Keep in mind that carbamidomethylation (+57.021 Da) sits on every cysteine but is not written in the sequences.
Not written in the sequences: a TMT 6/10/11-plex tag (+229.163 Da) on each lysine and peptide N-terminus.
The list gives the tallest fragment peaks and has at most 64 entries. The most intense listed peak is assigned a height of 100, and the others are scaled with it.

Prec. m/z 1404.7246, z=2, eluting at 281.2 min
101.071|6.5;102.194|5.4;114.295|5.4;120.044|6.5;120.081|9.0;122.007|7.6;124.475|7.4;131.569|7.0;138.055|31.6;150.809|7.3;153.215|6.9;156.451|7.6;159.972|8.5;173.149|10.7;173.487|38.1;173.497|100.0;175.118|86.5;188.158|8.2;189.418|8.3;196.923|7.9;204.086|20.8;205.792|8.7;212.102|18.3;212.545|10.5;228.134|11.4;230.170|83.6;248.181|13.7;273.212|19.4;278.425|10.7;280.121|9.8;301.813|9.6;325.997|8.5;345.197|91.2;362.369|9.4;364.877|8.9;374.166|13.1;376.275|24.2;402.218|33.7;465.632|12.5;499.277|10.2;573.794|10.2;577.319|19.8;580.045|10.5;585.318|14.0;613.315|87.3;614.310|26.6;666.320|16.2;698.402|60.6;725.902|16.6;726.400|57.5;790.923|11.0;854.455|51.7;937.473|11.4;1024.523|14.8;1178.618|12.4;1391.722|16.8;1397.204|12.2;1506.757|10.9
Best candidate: DGPNIQTSFLDNVATLNIFQTDR, 0.99
Matched intensity: 56%
Bonds covered: 11 of 22
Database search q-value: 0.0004
Interpreted peaks:
101.07 imm Q
120.08 imm F
175.12 y1
212.10 internal-PN
228.13 internal-NI
230.17 whole tag
345.20 b1
374.17 y3-17
402.22 b2
499.28 b3
585.32 a4
613.32 b4
666.32 y5
698.40 a5
726.40 b5
854.46 b6
1024.52 b8-18
1178.62 y10
1391.72 y12
1506.76 y13

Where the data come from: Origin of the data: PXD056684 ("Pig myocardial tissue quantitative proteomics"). Sample origin: Sus scrofa domesticus. Digested with trypsin. The measurements used Orbitrap Fusion as the mass spectrometer and HCD for fragmentation.